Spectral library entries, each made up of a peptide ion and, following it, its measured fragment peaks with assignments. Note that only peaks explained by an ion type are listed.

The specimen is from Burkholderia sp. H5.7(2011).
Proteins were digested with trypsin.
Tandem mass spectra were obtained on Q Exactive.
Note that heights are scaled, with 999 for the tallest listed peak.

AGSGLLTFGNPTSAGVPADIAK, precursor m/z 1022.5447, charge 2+
218.152: 82 = y_2; 284.123: 79 = int PAD;
358.208: 157 = a_5; 386.205: 149 = b_5;
582.325: 89 = b_7-18; 614.352: 999 = y_6;
729.389: 87 = b_8-18; 770.448: 160 = y_8;
841.479: 110 = y_9; 928.514: 116 = y_10;
1126.617: 627 = y_12; 1240.655: 96 = y_13;
1297.676: 301 = y_14; 1444.745: 179 = y_15;
1545.791: 241 = y_16
Confidence in the match: near certain, 99%

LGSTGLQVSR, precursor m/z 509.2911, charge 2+
72.082: 205 = V immonium; 84.045: 102 = Q-17 immonium;
86.097: 999 = L/I immonium; 101.072: 109 = Q immonium;
143.118: 110 = a_2; 171.077: 63 = int ST-18;
171.113: 229 = b_2; 175.119: 252 = y_1;
187.108: 57 = int VS; 189.088: 59 = int ST;
262.151: 81 = y_2; 361.220: 85 = y_3;
489.278: 129 = y_4; 602.361: 70 = y_5;
659.384: 152 = y_6; 904.480: 54 = y_9
Confidence in the match: near certain, 99%

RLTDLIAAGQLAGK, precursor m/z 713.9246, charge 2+
101.072: 259 = Q immonium; 129.066: 242 = int AG;
129.102: 813 = y_1-18; 130.086: 217 = y_1-17;
147.112: 528 = y_1; 186.124: 268 = y_2-18;
204.134: 842 = y_2; 275.172: 714 = y_3;
388.258: 316 = y_4; 392.239: 242 = b_7^2;
427.760: 315 = b_8^2; 486.267: 591 = b_4;
573.341: 113 = y_6; 576.842: 118 = b_11^2;
644.366: 100 = y_7; 704.909: 115 = precursor-18^2;
705.408: 340 = precursor-17^2; 783.474: 551 = b_7;
854.512: 480 = b_8; 911.527: 268 = b_9;
941.570: 268 = y_10; 1011.600: 104 = a_10;
1039.588: 999 = b_10; 1124.672: 278 = a_11;
1152.677: 395 = b_11; 1195.712: 260 = a_12;
1223.714: 564 = b_12; 1280.718: 329 = b_13
Confidence in the match: near certain, 99%

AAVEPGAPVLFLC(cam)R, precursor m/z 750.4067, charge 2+
115.087: 42 = a_2; 143.081: 100 = b_2;
155.081: 66 = int PG; 169.133: 41 = int PV-28;
171.113: 40 = int AV; 175.119: 49 = y_1;
197.128: 174 = int PV; 201.124: 19 = int VE-28;
226.118: 165 = int PGA; 229.119: 107 = int VE;
242.150: 304 = b_3; 300.155: 36 = int AVE;
335.149: 34 = y_2; 343.196: 61 = a_4;
371.194: 69 = b_4; 448.232: 38 = y_3;
452.755: 131 = y_7^2; 488.275: 20 = y_8^2;
565.312: 205 = y_10^2; 595.300: 60 = y_4;
708.388: 135 = y_5; 807.452: 20 = y_6;
904.506: 540 = y_7; 975.533: 39 = y_8;
1032.566: 121 = y_9; 1129.617: 999 = y_10;
1258.671: 67 = y_11
Confidence in the match: near certain, 99%

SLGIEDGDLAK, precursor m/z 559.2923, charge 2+
84.045: 34 = E-18 immonium; 84.081: 53 = K-17 immonium;
86.097: 407 = L/I immonium; 102.055: 38 = E immonium;
129.103: 71 = y_1-18; 130.087: 28 = y_1-17;
143.118: 187 = int LG-28; 147.113: 65 = y_1;
171.113: 55 = int LG; 173.129: 999 = a_2;
201.124: 227 = b_2; 218.150: 56 = y_2;
258.145: 170 = b_3; 331.234: 56 = y_3;
417.125: 22 = int EDGD; 503.283: 54 = y_5;
618.312: 34 = y_6; 747.352: 49 = y_7;
917.459: 27 = y_9
Confidence in the match: near certain, 99%